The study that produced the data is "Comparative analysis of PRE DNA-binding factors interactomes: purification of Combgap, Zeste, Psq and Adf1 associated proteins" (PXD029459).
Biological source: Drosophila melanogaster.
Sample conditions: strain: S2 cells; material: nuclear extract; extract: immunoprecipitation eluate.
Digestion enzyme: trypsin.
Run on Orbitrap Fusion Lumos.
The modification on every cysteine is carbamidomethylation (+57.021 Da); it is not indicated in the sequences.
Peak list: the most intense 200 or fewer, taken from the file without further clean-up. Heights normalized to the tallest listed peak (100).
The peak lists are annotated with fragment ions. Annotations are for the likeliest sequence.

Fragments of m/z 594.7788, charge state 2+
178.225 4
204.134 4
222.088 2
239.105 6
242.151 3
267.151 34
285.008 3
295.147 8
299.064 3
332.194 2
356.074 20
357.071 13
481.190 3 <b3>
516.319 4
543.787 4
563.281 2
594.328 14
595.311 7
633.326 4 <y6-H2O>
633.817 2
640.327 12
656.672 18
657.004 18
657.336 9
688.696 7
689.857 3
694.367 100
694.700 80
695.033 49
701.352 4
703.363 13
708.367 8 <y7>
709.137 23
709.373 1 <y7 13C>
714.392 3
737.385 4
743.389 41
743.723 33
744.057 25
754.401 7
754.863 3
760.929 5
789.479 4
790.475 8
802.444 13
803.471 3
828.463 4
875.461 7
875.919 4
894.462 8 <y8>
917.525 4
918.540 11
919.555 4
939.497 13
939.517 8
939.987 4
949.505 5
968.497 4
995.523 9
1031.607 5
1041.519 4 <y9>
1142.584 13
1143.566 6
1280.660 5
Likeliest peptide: M[Oxidation]FWGPLVADH
Confidence: 0.90
Mods: oxidation on M1
Calculated monoisotopic mass: 1187.5434 Da
Backbone bonds with an ion: 3 of 9
Protein's organism: Drosophila melanogaster
Precursor neutral mass: 1187.543 Da